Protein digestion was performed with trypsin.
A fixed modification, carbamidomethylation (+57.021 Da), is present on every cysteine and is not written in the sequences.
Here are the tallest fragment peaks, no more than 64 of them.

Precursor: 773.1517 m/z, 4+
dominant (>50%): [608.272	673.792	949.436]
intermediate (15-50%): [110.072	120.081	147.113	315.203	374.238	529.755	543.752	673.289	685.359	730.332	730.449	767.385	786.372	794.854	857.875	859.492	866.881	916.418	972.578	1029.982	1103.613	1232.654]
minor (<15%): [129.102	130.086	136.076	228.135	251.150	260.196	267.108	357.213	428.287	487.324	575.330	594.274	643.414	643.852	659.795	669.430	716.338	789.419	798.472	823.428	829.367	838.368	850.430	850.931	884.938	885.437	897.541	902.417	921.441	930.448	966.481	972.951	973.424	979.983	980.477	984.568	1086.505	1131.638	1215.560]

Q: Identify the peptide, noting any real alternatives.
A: HLGPGLVDAAQARPSDNCVFSVELQLPAK - confident, 99%

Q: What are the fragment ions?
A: Imm-H 110.072 | Imm-F 120.081 | y1-H2O 129.102 | y1-NH3 130.086 | y1 147.113 | b2 251.150 | y3 315.203 | y4 428.287 | b6 575.330 | b13++ 643.852 | y6 669.430 | b8 789.419 | y7 798.472 | b17++ 850.430 | b17++ M+1 850.931 | y8 897.541 | b18-H2O++ 921.441 | b18++ 930.448 | b19++ 979.983 | y9 984.568 | y10 1131.638
Likely also present: TREGNDLYHEMIESGVINLK (3+, m/z 773.39): y2 260.196 | y3 374.238 | y4 487.324 | y6 643.414 | b6 673.289 | y7 730.449 | b7 786.372 | y8 859.492 | b8 949.436 | y9 972.578 | y10 1103.613 | y11 1232.654